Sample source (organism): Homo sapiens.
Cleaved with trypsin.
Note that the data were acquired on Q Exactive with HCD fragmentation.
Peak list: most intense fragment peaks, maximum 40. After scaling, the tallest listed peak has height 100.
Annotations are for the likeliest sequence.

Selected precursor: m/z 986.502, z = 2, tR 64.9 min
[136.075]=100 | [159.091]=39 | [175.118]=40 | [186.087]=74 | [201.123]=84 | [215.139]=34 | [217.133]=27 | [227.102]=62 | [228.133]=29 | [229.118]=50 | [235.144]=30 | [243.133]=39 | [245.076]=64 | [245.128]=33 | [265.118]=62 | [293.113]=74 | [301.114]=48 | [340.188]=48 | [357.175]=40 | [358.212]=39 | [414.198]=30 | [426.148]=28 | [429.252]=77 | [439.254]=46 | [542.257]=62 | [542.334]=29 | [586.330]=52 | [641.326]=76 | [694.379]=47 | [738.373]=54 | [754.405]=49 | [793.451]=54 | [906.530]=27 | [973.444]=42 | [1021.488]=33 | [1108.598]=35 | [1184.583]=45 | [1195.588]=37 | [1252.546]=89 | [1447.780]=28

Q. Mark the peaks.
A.
- 426.15: y3 +YED
- 186.09: b2 +NA
- 301.11: b3 +D
- 414.20: b4 +L
- 542.26: b5 +Q
- 641.33: b6 +V
- 754.41: b7 +L
- 1108.60: b10 +KPE
- 1447.78: b13 +PEL
- 245.08: y2-H2O
- 340.19: internal PEL
- 357.18: internal DLQ
- 439.25: internal PELV
- 136.08: immonium Y

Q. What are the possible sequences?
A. NADLQVLKPEPELVYED
Confidence in the match: 0.99

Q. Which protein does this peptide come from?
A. Polymeric immunoglobulin receptor (PIGR, P01833), residues 232 to 248.

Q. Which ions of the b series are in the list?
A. b2, b3, b4, b5, b6, b7, b10 and b13.